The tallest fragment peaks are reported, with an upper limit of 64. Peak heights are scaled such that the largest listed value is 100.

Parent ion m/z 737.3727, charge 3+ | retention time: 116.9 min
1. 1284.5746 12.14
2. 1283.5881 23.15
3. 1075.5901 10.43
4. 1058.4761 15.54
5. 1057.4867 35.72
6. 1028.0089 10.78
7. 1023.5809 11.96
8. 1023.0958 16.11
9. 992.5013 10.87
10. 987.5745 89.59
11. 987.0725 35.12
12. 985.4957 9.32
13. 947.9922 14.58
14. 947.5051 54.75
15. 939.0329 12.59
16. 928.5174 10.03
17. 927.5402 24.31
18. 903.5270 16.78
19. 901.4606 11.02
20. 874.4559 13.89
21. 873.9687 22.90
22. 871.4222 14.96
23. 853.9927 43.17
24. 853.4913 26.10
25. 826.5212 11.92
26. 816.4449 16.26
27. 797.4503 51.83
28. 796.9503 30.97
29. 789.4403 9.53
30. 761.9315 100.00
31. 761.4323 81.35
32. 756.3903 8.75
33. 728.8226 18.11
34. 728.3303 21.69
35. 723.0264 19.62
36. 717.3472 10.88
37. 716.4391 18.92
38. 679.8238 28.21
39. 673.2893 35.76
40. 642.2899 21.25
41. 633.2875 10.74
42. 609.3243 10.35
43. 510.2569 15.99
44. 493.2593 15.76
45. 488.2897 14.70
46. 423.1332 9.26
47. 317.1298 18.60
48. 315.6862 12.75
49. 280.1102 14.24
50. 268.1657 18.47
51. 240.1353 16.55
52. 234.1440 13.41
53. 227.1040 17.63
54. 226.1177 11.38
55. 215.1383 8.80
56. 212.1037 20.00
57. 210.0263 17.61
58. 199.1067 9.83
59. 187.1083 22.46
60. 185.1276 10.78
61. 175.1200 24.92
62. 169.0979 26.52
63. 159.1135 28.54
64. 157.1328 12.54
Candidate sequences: {"VKIVFEPNPEGEDFVFESK": "45%", "VKLVFEPNPEGEDFVFESK": "45%"}
These differ only by I and L, which have the same mass.
Peak assignments for the leading candidate:
ion	m/z
y9	1057.4867
b8	927.5402
y11	1283.5881
y11++	642.2899
b6	716.4391
y4	510.2569
y7	871.4222
y2	234.1440
y11-H2O++	633.2875
y5	609.3243
y6	756.3903

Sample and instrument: Enzyme used for proteolysis: trypsin. Measured on Q Exactive.